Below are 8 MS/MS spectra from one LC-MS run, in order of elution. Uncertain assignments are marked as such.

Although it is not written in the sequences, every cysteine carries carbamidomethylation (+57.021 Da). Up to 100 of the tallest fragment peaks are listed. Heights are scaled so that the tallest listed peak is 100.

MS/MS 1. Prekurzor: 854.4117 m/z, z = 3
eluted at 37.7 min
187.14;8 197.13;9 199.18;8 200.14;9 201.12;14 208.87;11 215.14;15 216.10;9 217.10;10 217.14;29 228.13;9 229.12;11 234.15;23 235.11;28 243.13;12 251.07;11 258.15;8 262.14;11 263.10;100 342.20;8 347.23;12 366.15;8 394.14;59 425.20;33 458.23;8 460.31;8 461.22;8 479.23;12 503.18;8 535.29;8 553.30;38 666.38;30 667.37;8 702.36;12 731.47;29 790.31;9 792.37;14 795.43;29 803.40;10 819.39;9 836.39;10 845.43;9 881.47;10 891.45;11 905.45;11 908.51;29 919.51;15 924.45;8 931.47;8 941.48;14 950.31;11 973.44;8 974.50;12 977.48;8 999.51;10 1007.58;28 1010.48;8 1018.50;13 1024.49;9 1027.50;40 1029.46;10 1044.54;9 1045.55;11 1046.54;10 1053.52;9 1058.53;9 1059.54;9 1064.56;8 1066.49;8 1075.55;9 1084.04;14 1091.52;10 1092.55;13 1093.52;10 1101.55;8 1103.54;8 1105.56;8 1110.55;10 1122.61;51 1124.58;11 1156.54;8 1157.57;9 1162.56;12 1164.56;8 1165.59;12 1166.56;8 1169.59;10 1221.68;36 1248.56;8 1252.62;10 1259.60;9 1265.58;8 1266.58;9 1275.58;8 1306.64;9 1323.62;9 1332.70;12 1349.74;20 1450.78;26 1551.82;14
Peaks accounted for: 262.14 (y2 +DK), 425.20 (y3 +Y), 553.30 (y4 +K), 666.38 (y5 +I), 795.43 (y6 +E), 908.51 (y7 +L), 1007.58 (y8 +V), 1122.61 (y9 +D), 1221.68 (y10 +V), 1349.74 (y11 +Q), 1450.78 (y12 +T), 1551.82 (y13 +T), 941.48 (y16(2+) +TND), 1027.50 (y18(2+) +GD), 1084.04 (y19(2+) +I), 263.10 (b2 +FD), 394.14 (b3 +M), 535.29 (y4-18), 1332.70 (y11-17), 1018.50 (y18-18(2+)), 235.11 (a2), 366.15 (a3), 200.14 (int. QV-28), 215.14 (int. LE-28), 216.10 (int. TN), 228.13 (int. QV), 243.13 (int. LE), 342.20 (int. VLE)
Candidate: FDMIGDTNDTTQVDVLEIKYDK isolated at M+1
Match probability: 99%
PTMs: none
Backbone bonds with an ion: 16 of 21

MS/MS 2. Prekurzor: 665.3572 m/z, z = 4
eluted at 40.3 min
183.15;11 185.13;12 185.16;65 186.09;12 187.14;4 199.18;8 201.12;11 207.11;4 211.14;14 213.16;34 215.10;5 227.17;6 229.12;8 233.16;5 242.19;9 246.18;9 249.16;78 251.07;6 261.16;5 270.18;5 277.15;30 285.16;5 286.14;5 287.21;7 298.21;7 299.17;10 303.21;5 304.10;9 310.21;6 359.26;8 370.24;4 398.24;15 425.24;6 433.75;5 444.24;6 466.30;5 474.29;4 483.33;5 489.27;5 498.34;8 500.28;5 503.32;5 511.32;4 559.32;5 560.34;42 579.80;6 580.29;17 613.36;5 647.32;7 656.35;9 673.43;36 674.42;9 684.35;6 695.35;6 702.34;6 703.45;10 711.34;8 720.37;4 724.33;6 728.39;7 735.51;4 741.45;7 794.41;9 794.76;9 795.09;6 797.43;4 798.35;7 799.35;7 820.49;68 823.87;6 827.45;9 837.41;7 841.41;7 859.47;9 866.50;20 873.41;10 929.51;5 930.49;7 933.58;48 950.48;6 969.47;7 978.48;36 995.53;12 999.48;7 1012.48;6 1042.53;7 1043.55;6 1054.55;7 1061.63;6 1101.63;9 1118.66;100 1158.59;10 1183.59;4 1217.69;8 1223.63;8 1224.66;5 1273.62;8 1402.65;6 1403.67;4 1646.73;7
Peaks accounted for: 246.18 (y2 +VK), 359.26 (y3 +L), 474.29 (y4 +D), 703.45 (y6 +TK), 866.50 (y7 +Y), 433.75 (y7(2+)), 995.53 (y8 +E), 1158.59 (y9 +Y), 579.80 (y9(2+)), 1273.62 (y10 +D), 1402.65 (y11 +E), 1646.73 (y13 +DE), 823.87 (y13(2+)), 873.41 (y14(2+) +V), 978.48 (y16(2+) +PL), 1042.53 (y17(2+) +K), 695.35 (y17(3+)), 794.41 (y20(3+) +LAI), 277.15 (b2 +YL), 425.24 (y7-17(2+)), 489.27 (y8-18(2+)), 969.47 (b16-17(2+)), 249.16 (a2), 298.21 (int. LLA), 310.21 (int. PLV)
Candidate: YLLAIKPLVDEEDYEYTKDLVK isolated at M+1
Match probability: 99%
PTMs: none
Backbone bonds with an ion: 14 of 21

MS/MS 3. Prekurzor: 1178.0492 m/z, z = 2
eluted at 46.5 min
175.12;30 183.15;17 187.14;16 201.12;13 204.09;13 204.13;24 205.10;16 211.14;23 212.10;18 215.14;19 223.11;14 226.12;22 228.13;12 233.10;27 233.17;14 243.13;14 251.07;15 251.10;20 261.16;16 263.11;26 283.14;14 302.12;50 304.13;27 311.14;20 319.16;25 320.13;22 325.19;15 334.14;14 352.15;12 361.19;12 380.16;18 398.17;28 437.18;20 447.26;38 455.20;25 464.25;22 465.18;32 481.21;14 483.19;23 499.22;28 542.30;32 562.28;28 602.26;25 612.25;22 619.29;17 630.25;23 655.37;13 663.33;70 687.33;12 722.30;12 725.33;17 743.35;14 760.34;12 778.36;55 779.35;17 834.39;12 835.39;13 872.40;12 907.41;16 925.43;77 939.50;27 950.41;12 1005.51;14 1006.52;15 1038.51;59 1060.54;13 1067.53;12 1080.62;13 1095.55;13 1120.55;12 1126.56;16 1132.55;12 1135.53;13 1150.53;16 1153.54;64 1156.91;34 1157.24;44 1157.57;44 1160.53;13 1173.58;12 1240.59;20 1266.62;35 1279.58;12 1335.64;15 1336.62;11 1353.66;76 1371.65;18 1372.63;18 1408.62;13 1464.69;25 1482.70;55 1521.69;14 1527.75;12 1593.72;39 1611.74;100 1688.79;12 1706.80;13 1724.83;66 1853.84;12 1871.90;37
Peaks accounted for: 204.13 (y2 +GK), 319.16 (y3 +D), 447.26 (y4 +K), 562.28 (y5 +D), 663.33 (y6 +T), 778.36 (y7 +D), 925.43 (y8 +F), 1038.51 (y9 +I), 1153.54 (y10 +D), 1266.62 (y11 +L), 1353.66 (y12 +S), 1482.70 (y13 +E), 1611.74 (y14 +E), 1724.83 (y15 +I), 1871.90 (y16 +F), 233.10 (b2 +MT), 320.13 (b3 +S), 483.19 (b4 +Y), 630.25 (b5 +F), 743.35 (b6 +I), 872.40 (b7 +E), 760.34 (y7-18), 907.41 (y8-18), 1135.53 (y10-18), 1335.64 (y12-18), 1336.62 (y12-17), 1464.69 (y13-18), 1593.72 (y14-18), 1706.80 (y15-18), 302.12 (b3-18), 465.18 (b4-18), 612.25 (b5-18), 725.33 (b6-18), 205.10 (a2), 455.20 (a4), 602.26 (a5), 201.12 (int. SL), 215.14 (int. IE-28), 223.11 (int. SY-28), 233.17 (int. FI-28), 243.13 (int. IE), 251.10 (int. SY), 261.16 (int. FI), 283.14 (int. YF-28), 311.14 (int. YF), 334.14 (int. TSY-18), 352.15 (int. TSY), 380.16 (int. SYF-18), 398.17 (int. SYF), 499.22 (int. TSYF)
Candidate: MTSYFIEESLDIFDTDKDGK isolated at M+1
Match probability: 99%
PTMs: none
Backbone bonds with an ion: 17 of 19

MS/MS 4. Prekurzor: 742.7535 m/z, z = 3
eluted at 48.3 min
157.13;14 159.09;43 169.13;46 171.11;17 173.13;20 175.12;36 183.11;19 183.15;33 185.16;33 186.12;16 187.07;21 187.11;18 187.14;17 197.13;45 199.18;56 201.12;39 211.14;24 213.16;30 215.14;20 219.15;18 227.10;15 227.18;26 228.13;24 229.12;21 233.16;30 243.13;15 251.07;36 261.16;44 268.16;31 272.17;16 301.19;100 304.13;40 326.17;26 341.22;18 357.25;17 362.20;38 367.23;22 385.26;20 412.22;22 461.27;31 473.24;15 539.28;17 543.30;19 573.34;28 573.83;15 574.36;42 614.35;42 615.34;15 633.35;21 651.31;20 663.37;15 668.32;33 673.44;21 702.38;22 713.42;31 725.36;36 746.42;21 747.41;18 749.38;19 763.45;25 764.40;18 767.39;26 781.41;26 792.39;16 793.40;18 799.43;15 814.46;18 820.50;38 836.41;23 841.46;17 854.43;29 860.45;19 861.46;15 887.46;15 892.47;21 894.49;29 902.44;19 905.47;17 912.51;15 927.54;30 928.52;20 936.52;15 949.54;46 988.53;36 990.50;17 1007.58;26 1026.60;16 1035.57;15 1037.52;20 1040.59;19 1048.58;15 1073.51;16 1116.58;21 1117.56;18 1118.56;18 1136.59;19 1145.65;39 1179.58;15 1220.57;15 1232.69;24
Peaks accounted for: 261.16 (y2 +NK), 362.20 (y3 +T), 461.27 (y4 +V), 574.36 (y5 +I), 673.44 (y6 +V), 820.50 (y7 +F), 949.54 (y8 +E), 1145.65 (y10 +PV), 573.34 (y10(2+)), 1232.69 (y11 +S), 227.18 (b2 +II), 894.49 (b9), 199.18 (a2)
Candidate: IIPVAVGDEVSPVEFVIVTNK isolated at M+1
Match probability: 99%
PTMs: none
Backbone bonds with an ion: 11 of 20

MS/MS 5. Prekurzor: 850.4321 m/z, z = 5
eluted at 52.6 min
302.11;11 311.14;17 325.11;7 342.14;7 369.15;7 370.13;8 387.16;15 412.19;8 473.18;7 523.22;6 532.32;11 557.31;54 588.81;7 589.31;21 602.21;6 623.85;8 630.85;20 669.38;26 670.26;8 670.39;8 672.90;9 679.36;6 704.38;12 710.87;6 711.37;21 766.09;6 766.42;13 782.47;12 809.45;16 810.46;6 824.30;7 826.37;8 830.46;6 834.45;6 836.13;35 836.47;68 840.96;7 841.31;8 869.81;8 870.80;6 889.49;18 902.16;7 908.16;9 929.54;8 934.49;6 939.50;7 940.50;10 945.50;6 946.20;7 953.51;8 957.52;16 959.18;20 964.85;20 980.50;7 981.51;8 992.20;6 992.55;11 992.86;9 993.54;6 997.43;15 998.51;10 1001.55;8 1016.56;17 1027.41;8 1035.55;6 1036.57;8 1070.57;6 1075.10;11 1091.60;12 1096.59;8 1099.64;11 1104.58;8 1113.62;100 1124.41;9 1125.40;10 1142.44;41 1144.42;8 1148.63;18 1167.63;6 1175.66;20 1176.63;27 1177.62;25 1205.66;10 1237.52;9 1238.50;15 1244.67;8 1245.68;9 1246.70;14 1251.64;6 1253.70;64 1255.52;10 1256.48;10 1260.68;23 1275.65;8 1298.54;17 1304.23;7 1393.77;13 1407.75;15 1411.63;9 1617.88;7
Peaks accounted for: 532.32 (y4), 669.38 (y5 +H), 782.47 (y6 +I), 929.54 (y7 +F), 1016.56 (y8 +S), 1113.62 (y9 +P), 557.31 (y9(2+)), 1260.68 (y10 +F), 630.85 (y10(2+)), 1407.75 (y11 +F), 704.38 (y11(2+)), 1617.88 (y13 +PI), 809.45 (y13(2+)), 1001.55 (y16(2+) +IRD), 1075.10 (y17(2+) +F), 1148.63 (y18(2+) +F), 766.09 (y18(3+)), 1253.70 (y20(2+) +PI), 836.13 (y20(3+)), 1304.23 (y21(2+) +T), 869.81 (y21(3+)), 964.85 (y24(3+) +GNN), 1035.55 (y26(3+) +LV), 311.14 (b2 +FY), 412.19 (b3 +T), 670.26 (b5 +EE), 1027.41 (b8 +GNW), 1142.44 (b9 +D), 1255.52 (b10 +L), 1411.63 (b12 +VG), 1096.59 (y9-17), 992.55 (y16-18(2+)), 1244.67 (y20-18(2+)), 523.22 (b4-18), 824.30 (b7-17), 1124.41 (b9-18), 1125.40 (b9-17), 1237.52 (b10-18), 1238.50 (b10-17), 302.11 (int. WD), 387.16 (int. GNNT), 473.18 (int. GNWD), 766.42 (y18(3+) M+1), 836.47 (y20(3+) M+1)
Candidate: FYTEEGNWDLVGNNTPIFFIRDPIFFPSFIHTQKR isolated at M+2
Match probability: 90%
Not ruled out: FYTEEGNWDLVGN(deam)NTPIFFIRDPIFFPSFIHTQKR isolated at M+1, probability 5%; FYTEEGNWDLVGNN(deam)TPIFFIRDPIFFPSFIHTQKR isolated at M+1, probability 5%
Deamidation and a 13C precursor both add about 1 Da.
PTMs: none
Backbone bonds with an ion: 22 of 34

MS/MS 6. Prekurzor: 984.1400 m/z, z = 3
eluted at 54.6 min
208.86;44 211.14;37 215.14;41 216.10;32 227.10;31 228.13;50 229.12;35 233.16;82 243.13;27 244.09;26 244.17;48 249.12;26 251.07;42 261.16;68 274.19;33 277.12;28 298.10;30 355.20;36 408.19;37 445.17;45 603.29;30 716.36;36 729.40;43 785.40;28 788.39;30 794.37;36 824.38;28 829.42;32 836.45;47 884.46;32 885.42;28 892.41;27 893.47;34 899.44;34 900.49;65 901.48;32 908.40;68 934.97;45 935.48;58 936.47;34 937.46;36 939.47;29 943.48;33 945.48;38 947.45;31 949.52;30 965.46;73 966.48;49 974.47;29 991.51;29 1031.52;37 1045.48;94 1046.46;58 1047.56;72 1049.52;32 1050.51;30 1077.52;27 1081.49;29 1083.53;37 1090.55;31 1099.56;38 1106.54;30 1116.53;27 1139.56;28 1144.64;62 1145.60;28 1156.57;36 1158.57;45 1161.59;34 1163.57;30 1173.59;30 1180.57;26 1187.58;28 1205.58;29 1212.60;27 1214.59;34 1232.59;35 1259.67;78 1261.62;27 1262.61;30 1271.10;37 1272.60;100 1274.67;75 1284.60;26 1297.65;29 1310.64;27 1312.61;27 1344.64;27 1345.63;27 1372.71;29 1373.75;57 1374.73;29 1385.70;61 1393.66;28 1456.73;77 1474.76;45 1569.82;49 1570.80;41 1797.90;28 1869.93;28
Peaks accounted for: 274.19 (y2 +VR), 794.37 (y6), 908.40 (y7 +N), 1045.48 (y8 +H), 1158.57 (y9 +L), 1272.60 (y10 +N), 1385.70 (y11 +L), 1456.73 (y12 +A), 1569.82 (y13 +L), 785.40 (y13(2+)), 1797.90 (y15 +DL), 899.44 (y15(2+)), 934.97 (y16(2+) +A), 991.51 (y17(2+) +L), 1156.57 (y20(2+) +DTN), 1271.10 (y22(2+) +ND), 1344.64 (y23(2+) +M(ox)), 261.16 (b2 +FI), 408.19 (b3 +M(ox)), 1090.55 (y19-17(2+)), 1205.58 (y21-17(2+)), 1262.61 (y22-17(2+)), 233.16 (a2), 935.48 (y16(2+) M+1)
Candidate: FIM(ox)NDDTNLADLLALNLHNFEDEVR isolated at M+2
Match probability: 65%
Not ruled out: FIM(ox)NDDTN(deam)LADLLALNLHNFEDEVR isolated at M+1, probability 35%
Deamidation and a 13C precursor both add about 1 Da.

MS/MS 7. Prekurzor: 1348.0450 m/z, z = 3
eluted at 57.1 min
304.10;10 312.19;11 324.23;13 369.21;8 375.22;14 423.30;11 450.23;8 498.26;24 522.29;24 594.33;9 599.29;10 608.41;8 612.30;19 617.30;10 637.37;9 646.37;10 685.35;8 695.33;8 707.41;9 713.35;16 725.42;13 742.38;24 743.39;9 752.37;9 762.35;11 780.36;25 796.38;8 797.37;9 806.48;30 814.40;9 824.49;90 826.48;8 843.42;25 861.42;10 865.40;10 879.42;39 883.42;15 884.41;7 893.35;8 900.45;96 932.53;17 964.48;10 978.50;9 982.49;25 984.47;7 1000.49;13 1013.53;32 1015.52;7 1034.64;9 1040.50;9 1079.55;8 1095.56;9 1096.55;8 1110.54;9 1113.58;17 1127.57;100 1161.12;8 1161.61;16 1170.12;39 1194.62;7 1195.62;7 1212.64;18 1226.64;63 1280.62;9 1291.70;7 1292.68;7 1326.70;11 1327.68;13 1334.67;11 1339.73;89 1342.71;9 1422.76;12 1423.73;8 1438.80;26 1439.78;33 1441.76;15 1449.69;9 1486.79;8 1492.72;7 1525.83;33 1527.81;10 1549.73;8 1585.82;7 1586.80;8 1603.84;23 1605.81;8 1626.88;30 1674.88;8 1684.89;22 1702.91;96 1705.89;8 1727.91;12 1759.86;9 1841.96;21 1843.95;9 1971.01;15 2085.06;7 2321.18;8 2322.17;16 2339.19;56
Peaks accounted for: 375.22 (y3 +VEK), 522.29 (y4 +F), 685.35 (y5 +Y), 742.38 (y6 +G), 843.42 (y7 +T), 900.45 (y8 +G), 1013.53 (y9 +I), 1127.57 (y10 +N), 1226.64 (y11 +V), 1339.73 (y12 +L), 1438.80 (y13 +V), 1525.83 (y14 +S), 1626.88 (y15 +T), 1727.91 (y16 +T), 1841.96 (y17 +N), 1971.01 (y18 +E), 2339.19 (y22), 1170.12 (y22(2+)), 725.42 (b7), 824.49 (b8 +V), 1034.64 (b10 +PL), 1603.84 (b15), 1702.91 (b16 +V), 883.42 (y8-17), 498.26 (y9-18(2+)), 1110.54 (y10-17), 2321.18 (y22-18), 2322.17 (y22-17), 1161.12 (y22-18(2+)), 1161.61 (y22-17(2+)), 1292.68 (y24-17(2+)), 594.33 (b6-18), 707.41 (b7-18), 806.48 (b8-18), 646.37 (b13-18(2+)), 1422.76 (b14-18), 1423.73 (b14-17), 1585.82 (b15-18), 1586.80 (b15-17), 1684.89 (b16-18), 1342.71 (b26-18(2+)), 312.19 (int. PLT), 324.23 (int. PIL), 369.21 (int. PGTL), 423.30 (int. PILV), 612.30 (int. PGTLEN), 617.30 (int. PLTSSM)
Candidate: ESGKPILVPLTSSMYVPGTLENTTSVLVNIGTGYFVEK isolated at M+1
Match probability: 99%
PTMs: none
Backbone bonds with an ion: 21 of 37

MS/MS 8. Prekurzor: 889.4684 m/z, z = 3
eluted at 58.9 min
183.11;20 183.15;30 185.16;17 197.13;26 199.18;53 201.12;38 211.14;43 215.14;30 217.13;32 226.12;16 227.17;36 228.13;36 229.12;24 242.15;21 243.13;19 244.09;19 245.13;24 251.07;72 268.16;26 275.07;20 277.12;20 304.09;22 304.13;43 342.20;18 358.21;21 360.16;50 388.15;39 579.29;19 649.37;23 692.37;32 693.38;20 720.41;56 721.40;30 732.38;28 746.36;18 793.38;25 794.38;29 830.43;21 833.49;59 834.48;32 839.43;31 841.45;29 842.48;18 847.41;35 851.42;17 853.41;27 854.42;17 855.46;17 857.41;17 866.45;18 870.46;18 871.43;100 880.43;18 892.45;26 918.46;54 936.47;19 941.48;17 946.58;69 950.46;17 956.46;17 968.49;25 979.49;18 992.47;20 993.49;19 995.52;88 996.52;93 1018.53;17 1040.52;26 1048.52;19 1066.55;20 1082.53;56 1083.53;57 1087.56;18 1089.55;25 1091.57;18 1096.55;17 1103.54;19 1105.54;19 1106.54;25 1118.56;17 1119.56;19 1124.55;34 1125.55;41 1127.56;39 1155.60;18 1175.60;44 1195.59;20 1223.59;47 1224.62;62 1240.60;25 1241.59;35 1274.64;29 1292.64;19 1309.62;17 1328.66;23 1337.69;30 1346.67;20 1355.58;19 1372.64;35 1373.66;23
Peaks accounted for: 649.37 (y6), 720.41 (y7 +A), 833.49 (y8 +I), 946.58 (y9 +L), 227.17 (b2 +LI), 342.20 (b3 +D), 746.36 (b7), 956.46 (b9-18), 199.18 (a2)
Candidate: LIDTTSDLDM(ox)ELNQILIAANFGIK isolated at M+2
Match probability: 85%
Not ruled out: another sequence or form, probability 15%
PTMs: oxidation on M10
Backbone bonds with an ion: 7 of 23

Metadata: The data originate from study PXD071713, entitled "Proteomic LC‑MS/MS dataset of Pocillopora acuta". The origin of the sample is Pocillopora acuta. Sample details: material: whole larvae (pool of 10); time: stage 4 settler. The peptides come from proteins digested with trypsin. Fragmentation was carried out by HCD, with Q Exactive HF as the instrument.